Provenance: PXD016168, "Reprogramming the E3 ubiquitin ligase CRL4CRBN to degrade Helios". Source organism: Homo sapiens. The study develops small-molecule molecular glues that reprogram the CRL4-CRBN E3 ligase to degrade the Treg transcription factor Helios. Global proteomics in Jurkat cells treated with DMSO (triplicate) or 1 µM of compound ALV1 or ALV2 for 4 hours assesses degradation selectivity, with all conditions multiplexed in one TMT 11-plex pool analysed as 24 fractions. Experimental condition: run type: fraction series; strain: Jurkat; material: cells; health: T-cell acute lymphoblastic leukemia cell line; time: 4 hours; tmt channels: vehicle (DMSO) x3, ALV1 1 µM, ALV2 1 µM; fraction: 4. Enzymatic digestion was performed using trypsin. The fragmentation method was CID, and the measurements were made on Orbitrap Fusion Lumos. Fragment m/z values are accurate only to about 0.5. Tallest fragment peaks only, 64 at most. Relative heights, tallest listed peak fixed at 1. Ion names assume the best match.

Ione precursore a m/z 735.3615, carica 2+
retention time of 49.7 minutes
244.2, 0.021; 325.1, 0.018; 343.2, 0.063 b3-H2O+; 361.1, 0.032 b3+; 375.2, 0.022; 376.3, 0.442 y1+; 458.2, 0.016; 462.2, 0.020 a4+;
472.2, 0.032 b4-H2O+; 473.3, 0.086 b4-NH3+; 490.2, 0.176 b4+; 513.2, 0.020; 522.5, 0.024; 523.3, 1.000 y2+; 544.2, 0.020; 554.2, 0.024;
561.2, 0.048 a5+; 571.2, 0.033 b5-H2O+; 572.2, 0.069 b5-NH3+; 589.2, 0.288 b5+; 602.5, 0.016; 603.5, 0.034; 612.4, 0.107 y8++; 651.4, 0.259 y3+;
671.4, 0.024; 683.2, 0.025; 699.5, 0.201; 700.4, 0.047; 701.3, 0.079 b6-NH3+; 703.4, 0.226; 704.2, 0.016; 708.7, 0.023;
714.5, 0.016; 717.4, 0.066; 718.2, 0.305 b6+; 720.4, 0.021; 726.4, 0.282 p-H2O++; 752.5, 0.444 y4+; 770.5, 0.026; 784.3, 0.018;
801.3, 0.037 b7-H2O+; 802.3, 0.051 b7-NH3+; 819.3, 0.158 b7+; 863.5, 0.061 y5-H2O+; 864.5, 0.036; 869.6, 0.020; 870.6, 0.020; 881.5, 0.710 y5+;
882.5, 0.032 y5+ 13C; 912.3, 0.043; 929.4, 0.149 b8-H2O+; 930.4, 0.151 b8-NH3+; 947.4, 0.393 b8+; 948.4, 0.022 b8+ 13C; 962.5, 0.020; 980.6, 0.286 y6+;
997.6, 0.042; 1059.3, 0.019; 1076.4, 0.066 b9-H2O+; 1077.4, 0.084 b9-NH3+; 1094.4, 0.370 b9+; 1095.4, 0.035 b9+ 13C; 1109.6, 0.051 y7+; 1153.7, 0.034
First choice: DMNEVETQFK(tmt) (secure, 99%)
Calculated monoisotopic mass: 1468.7071 Da; Error: +0.9 ppm; Matched intensity: 85%; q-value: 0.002; Observed mass: 1468.708 Da; Order not fixed by the main ion series: D1-M2